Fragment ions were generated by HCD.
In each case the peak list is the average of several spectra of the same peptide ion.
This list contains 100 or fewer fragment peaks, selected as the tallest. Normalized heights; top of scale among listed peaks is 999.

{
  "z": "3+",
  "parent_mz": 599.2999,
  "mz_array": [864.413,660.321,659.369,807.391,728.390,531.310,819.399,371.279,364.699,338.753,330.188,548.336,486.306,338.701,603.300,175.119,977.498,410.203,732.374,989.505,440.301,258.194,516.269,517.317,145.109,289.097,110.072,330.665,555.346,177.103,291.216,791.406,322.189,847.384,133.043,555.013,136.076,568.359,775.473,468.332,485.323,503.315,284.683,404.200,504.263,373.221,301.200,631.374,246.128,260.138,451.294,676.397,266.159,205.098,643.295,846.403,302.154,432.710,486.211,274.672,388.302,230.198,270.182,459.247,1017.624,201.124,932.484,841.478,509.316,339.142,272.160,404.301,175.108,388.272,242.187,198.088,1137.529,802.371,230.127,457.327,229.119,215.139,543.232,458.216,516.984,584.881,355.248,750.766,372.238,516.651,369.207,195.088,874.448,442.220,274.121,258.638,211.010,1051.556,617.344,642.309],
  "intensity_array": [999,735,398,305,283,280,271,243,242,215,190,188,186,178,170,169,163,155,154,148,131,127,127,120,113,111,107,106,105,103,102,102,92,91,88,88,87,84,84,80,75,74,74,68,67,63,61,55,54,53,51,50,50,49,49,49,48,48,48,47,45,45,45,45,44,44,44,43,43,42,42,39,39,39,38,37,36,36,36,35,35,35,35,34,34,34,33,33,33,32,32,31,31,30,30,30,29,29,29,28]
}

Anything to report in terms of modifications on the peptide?
Yes - an iTRAQ 4-plex tag on the N-terminus, carbamidomethylation on C3 and carbamidomethylation on C5.

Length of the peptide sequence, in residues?
Length: 14 residues.

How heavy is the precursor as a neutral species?
Using (m/z − 1.00728) × 3, the mass is 1794.878 Da.

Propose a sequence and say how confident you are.
* [iTRAQ4plex]-LLC[Carbamidomethyl]QC[Carbamidomethyl]LGFGSGHFR 99%

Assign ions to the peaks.
175.119 = y1 +R, 322.189 = y2 +F, 459.247 = y3 +H, 230.127 = y3²⁺, 516.269 = y4 +G, 258.638 = y4²⁺, 603.300 = y5 +S, 302.154 = y5²⁺, 660.321 = y6 +G, 330.665 = y6²⁺, 807.391 = y7 +F, 404.200 = y7²⁺, 864.413 = y8 +G, 432.710 = y8²⁺, 977.498 = y9 +L, 1137.529 = y10 +C[Carbamidomethyl], 258.194 = b1 +[iTRAQ4plex]-L, 371.279 = b2 +L, 531.310 = b3 +C[Carbamidomethyl], 659.369 = b4 +Q, 819.399 = b5 +C[Carbamidomethyl], 932.484 = b6 +L, 989.505 = b7 +G, 442.220 = y3-NH3, 642.309 = y6-H2O, 643.295 = y6-NH3, 846.403 = y8-H2O, 847.384 = y8-NH3, 802.371 = b5-NH3, 230.198 = a1, 503.315 = a3, 631.374 = a4, 791.406 = a5, 177.103 = int(GF-CO), 195.088 = int(GH), 205.098 = int(GF), 246.128 = int(LC[Carbamidomethyl]-CO), 274.121 = int(LC[Carbamidomethyl]), 289.097 = int(C[Carbamidomethyl]Q), 339.142 = int(GSGH), 110.072 = Imm-H, 133.043 = Imm-C(cam), 145.109 = intact tag